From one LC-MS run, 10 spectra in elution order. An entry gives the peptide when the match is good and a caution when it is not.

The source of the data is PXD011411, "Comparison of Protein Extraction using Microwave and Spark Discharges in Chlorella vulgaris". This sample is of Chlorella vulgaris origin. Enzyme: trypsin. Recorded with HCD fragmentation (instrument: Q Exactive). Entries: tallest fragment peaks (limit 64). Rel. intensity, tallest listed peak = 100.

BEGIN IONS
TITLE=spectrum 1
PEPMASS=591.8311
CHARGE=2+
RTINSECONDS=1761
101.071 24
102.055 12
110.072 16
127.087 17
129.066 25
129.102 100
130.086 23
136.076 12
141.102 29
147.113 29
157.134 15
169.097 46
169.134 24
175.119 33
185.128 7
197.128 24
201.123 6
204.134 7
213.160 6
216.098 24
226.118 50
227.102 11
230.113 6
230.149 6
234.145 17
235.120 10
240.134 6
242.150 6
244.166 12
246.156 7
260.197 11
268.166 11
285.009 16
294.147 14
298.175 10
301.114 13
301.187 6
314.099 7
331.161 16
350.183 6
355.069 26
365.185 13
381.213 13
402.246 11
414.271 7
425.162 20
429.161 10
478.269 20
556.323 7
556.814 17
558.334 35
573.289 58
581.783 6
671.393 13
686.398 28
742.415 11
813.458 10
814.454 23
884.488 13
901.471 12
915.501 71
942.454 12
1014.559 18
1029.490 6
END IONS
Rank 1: APVTQQGVGVAR, probability 99%
Intensity explained: 28%; Residues whose order the peaks leave open: A1-P2, G7-V8, G9-V10
Peak identities: 175.119 = y1+; 246.156 = y2+; 402.246 = y4+; 558.334 = y6+; 686.398 = y7+; 814.454 = y8+; 915.501 = y9+; 169.097 = b2+; 268.166 = b3+; 141.102 = a2+; 298.175 = internal-PVT; 101.071 = immonium Q

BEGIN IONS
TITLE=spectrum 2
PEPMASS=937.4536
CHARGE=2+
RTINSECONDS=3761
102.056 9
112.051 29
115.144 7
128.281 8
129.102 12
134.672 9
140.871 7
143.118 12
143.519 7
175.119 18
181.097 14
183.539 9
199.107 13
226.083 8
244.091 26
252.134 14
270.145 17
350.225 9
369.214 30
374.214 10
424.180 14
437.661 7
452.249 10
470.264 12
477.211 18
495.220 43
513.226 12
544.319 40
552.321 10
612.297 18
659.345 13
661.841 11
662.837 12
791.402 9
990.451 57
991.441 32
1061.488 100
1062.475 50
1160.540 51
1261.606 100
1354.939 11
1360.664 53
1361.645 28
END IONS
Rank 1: ENPTAVTVASEDDAVAQR selected as M+1, probability 99%
Intensity explained: 67%; Residues whose order the peaks leave open: E1-N2, P3-A5, S10-D12, A14-V15, A16-Q17
Peak identities: 175.119 = y1+; 374.214 = y3+; 544.319 = y5+; 659.345 = y6+; 990.451 = y9+; 1061.488 = y10+; 1160.540 = y11+; 1261.606 = y12+; 1360.664 = y13+; 244.091 = b2+; 513.226 = b5+; 612.297 = b6+; 226.083 = b2-H2O+; 424.180 = b4-H2O+; 495.220 = b5-H2O+; 102.056 = a1+; 181.097 = internal-PT-H2O; 199.107 = internal-PT; 252.134 = internal-PTA-H2O; 270.145 = internal-PTA; 369.214 = internal-PTAV

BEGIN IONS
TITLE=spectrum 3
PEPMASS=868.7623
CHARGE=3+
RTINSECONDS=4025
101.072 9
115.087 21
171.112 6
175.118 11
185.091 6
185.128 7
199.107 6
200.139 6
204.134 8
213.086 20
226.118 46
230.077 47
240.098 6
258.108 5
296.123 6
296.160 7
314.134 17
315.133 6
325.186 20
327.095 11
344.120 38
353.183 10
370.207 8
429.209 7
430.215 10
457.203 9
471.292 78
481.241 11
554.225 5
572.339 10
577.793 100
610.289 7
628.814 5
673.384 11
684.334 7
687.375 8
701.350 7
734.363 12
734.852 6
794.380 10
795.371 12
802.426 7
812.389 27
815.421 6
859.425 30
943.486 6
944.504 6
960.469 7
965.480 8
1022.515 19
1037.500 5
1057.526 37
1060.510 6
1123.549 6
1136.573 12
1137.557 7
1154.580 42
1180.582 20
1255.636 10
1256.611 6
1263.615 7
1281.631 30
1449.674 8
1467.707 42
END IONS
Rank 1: QLQQEGQPQVPDTPPTPSAATQER selected as M+1, probability 90%
Intensity explained: 58%; Residues whose order the peaks leave open: Q1-Q3, Q4-G6, P8-Q9, P11-D12, P17-E23
Peak identities: 175.118 = y1+; 859.425 = y8+; 430.215 = y8++; 960.469 = y9+; 1057.526 = y10+; 1154.580 = y11+; 577.793 = y11++; 1255.636 = y12+; 1467.707 = y14+; 734.363 = y14++; 370.207 = b3+; 684.334 = b6+; 812.389 = b7+; 1037.500 = b9+; 1136.573 = b10+; 1449.674 = b13+; 1137.557 = y11-NH3+; 353.183 = b3-NH3+; 481.241 = b4-NH3+; 610.289 = b5-NH3+; 794.380 = b7-H2O+; 795.371 = b7-NH3+; 101.072 = a1+; 171.112 = internal-TP-CO; 185.091 = internal-PS; 199.107 = internal-TP; 213.086 = internal-PD; 226.118 = internal-QP; 240.098 = internal-QE-H2O; 258.108 = internal-QE; 296.123 = internal-PDT-H2O; 296.160 = internal-TPP; 314.134 = internal-PDT; 325.186 = internal-PQV

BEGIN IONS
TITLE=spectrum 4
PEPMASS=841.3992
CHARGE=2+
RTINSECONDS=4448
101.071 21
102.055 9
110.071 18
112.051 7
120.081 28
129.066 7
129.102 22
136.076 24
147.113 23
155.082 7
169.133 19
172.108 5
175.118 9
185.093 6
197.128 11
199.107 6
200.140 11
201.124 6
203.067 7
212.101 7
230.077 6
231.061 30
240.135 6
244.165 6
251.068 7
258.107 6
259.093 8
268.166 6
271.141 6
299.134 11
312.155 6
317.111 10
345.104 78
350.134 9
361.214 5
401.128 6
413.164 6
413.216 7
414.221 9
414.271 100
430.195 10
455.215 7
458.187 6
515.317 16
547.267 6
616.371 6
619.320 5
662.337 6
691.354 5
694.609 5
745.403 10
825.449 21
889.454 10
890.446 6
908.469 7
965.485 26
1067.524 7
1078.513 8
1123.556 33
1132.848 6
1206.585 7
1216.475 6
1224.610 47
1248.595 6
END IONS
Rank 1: DN[+0.9840]NITGTGYETTPGLK, probability 80%; alternatively DNN[+0.9840]ITGTGYETTPGLK, probability 15%
These differ only in where the modification sits.
Peak identities (first sequence): 147.113 = y1+; 414.271 = y4+; 515.317 = y5+; 616.371 = y6+; 745.403 = y7+; 908.469 = y8+; 965.485 = y9+; 1123.556 = y11+; 1224.610 = y12+; 231.061 = b2+; 345.104 = b3+; 458.187 = b4+; 129.102 = y1-H2O+; 1206.585 = y12-H2O+; 203.067 = a2+; 317.111 = a3+; 430.195 = a4+; 155.082 = internal-PG; 199.107 = internal-TP; 230.077 = internal-N[+0.9840]N; 268.166 = internal-PGL; 350.134 = internal-GYE; 102.055 = immonium E; 136.076 = immonium Y

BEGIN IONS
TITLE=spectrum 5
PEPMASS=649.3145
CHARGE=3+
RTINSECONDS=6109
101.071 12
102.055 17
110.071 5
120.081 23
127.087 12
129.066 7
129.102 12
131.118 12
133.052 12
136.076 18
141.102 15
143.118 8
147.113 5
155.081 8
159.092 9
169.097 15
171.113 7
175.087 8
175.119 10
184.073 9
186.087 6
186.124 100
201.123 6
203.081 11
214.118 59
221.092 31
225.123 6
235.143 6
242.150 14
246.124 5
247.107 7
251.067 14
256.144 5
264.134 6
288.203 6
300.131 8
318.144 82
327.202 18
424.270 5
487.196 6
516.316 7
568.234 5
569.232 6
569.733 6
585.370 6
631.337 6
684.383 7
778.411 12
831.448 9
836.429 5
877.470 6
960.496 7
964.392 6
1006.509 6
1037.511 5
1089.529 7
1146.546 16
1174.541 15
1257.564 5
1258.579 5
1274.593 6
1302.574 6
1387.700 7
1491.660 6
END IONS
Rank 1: NVLQGTDEEEFRPIPW[+15.9949], probability 75%
Peak identities: 221.092 = y1+; 318.144 = y2+; 684.383 = y5+; 831.448 = y6+; 960.496 = y7+; 1089.529 = y8+; 1491.660 = y12+; 214.118 = b2+; 327.202 = b3+; 203.081 = y1-H2O+; 186.124 = a2+; 186.087 = internal-QG; 242.150 = internal-LQ; 101.071 = immonium Q; 102.055 = immonium E; 120.081 = immonium F; 159.092 = immonium W

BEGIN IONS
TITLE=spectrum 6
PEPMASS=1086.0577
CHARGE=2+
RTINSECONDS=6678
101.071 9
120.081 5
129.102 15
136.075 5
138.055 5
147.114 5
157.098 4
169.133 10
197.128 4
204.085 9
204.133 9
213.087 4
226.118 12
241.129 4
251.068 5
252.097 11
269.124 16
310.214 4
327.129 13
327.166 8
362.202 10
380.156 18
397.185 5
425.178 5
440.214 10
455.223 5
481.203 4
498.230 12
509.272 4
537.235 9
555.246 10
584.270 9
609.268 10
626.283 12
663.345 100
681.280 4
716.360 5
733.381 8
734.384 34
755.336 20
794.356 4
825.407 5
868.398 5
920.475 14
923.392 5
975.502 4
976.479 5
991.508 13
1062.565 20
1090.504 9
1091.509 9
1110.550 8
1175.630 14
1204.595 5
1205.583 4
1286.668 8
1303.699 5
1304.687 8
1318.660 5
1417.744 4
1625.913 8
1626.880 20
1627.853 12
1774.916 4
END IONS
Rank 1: [+57.0215]-NPQTGAELQIAASVAPGFSAGK, probability 65%
Peak identities: 147.114 = y1+; 204.133 = y2+; 362.202 = y4+; 509.272 = y5+; 663.345 = y7+; 734.384 = y8+; 920.475 = y10+; 991.508 = y11+; 1062.565 = y12+; 1175.630 = y13+; 1303.699 = y14+; 1774.916 = y19+; 269.124 = b2+; 397.185 = b3+; 498.230 = b4+; 555.246 = b5+; 626.283 = b6+; 755.336 = b7+; 129.102 = y1-H2O+; 716.360 = y8-H2O+; 1286.668 = y14-NH3+; 252.097 = b2-NH3+; 380.156 = b3-NH3+; 481.203 = b4-NH3+; 537.235 = b5-H2O+; 609.268 = b6-NH3+; 241.129 = a2+; 226.118 = internal-PQ; 327.166 = internal-PQT; 455.223 = internal-PQTGA; 584.270 = internal-PQTGAE; 101.071 = immonium Q; 120.081 = immonium F

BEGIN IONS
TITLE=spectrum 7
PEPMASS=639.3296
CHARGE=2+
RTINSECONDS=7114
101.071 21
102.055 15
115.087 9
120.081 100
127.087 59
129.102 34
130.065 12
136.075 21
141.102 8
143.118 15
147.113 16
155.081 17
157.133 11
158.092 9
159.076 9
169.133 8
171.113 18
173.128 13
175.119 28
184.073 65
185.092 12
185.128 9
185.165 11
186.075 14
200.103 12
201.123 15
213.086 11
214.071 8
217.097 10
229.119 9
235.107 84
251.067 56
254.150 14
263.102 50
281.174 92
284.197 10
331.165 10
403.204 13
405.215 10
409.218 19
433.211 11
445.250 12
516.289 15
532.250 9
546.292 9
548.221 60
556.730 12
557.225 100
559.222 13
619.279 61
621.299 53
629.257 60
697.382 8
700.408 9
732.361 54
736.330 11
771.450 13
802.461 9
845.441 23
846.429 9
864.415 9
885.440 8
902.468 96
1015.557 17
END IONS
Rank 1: N[+0.9840]FIGLLSENNR, probability 98%
Intensity explained: 37%; Residues whose order the peaks leave open: N1-F2
Peak identities: 175.119 = y1+; 403.204 = y3+; 532.250 = y4+; 619.279 = y5+; 732.361 = y6+; 845.441 = y7+; 902.468 = y8+; 1015.557 = y9+; 263.102 = b2+; 433.211 = b4+; 546.292 = b5+; 158.092 = y1-NH3+; 885.440 = y8-NH3+; 235.107 = a2+; 405.215 = a4+; 284.197 = internal-IGL; 102.055 = immonium E; 120.081 = immonium F

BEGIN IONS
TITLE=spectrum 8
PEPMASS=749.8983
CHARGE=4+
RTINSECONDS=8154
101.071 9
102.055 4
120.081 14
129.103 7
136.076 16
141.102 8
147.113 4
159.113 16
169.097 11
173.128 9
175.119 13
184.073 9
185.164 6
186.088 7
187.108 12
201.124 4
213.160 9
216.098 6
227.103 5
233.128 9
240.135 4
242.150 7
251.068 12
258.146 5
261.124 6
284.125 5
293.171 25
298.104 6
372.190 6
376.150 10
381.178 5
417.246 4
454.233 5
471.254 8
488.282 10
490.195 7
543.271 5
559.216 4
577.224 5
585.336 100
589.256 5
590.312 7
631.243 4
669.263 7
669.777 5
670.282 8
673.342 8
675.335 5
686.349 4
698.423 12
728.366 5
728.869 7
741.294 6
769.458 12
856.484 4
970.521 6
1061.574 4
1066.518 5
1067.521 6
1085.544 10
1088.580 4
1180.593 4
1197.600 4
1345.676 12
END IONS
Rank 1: SVANVNTPEATLLVIQPYDNSAIPAIER selected as M+1, probability 98%
Intensity explained: 74%; Residues whose order the peaks leave open: S1-V2, N6-T7, P8-L12, L13-Q16, P17-Y18, I26-E27
Peak identities: 175.119 = y1+; 417.246 = y3+; 488.282 = y4+; 585.336 = y5+; 293.171 = y5++; 698.423 = y6+; 769.458 = y7+; 856.484 = y8+; 970.521 = y9+; 1085.544 = y10+; 1345.676 = y12+; 673.342 = y12++; 187.108 = b2+; 258.146 = b3+; 372.190 = b4+; 471.254 = b5+; 686.349 = b7+; 1197.600 = b12+; 728.366 = y13-H2O++; 728.869 = y13-NH3++; 169.097 = b2-H2O+; 240.135 = b3-H2O+; 454.233 = b5-NH3+; 1066.518 = b11-H2O+; 1180.593 = b12-NH3+; 159.113 = a2+; 185.164 = internal-LV-CO; 186.088 = internal-AN; 213.160 = internal-LV; 216.098 = internal-NT; 227.103 = internal-PE; 233.128 = internal-PY-CO; 242.150 = internal-IQ; 261.124 = internal-PY; 376.150 = internal-PYD; 490.195 = internal-PYDN; 577.224 = internal-PYDNS; 101.071 = immonium Q; 102.055 = immonium E; 136.076 = immonium Y; 1067.521 = b11-H2O+ isotope

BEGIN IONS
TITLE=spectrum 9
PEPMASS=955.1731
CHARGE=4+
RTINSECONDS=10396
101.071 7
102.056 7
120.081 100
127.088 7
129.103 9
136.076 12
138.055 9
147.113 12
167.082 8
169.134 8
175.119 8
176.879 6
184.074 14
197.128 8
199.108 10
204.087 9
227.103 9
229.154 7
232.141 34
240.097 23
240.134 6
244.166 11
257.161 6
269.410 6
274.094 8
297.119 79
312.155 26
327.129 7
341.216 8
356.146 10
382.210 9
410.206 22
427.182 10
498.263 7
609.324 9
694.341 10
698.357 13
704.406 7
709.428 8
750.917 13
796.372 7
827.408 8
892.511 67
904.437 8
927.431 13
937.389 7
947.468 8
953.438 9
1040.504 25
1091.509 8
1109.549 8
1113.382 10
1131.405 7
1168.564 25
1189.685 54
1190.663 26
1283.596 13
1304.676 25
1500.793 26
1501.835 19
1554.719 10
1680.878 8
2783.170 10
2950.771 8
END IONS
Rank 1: DNSGDSM[+15.9949]GFGFVEFETPEEAVSAIDQLNDTHLDGR selected as M+2, probability 90%
Intensity explained: 29%; Residues whose order the peaks leave open: D1-F11, V12-A20, V21-I24, N28-D29, T30-D33
Peak identities: 175.119 = y1+; 232.141 = y2+; 698.357 = y6+; 927.431 = y8+; 1040.504 = y9+; 1168.564 = y10+; 1283.596 = y11+; 827.408 = y15++; 1131.405 = b11+; 1113.382 = b11-H2O+; 356.146 = internal-PEE; 427.182 = internal-PEEA; 101.071 = immonium Q; 102.056 = immonium E; 120.081 = immonium F

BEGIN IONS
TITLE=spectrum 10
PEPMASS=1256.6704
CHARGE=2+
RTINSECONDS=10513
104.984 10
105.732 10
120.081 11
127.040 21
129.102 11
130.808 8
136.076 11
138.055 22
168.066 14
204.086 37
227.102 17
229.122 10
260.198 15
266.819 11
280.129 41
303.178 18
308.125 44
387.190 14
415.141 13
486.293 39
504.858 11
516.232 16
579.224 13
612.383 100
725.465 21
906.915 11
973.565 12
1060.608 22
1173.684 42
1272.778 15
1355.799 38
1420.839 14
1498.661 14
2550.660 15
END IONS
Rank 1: ASYLGSATN[+0.9840]QIMVLSTFLPLVAGR selected as M+2, probability 70%; alternatively ASYLGSATNQ[+0.9840]IMVLSTFLPLVAGR selected as M+2, probability 15%
Peak identities (first sequence): 303.178 = y3+; 612.383 = y6+; 725.465 = y7+; 973.565 = y9+; 1060.608 = y10+; 1173.684 = y11+; 1272.778 = y12+; 120.081 = immonium F; 136.076 = immonium Y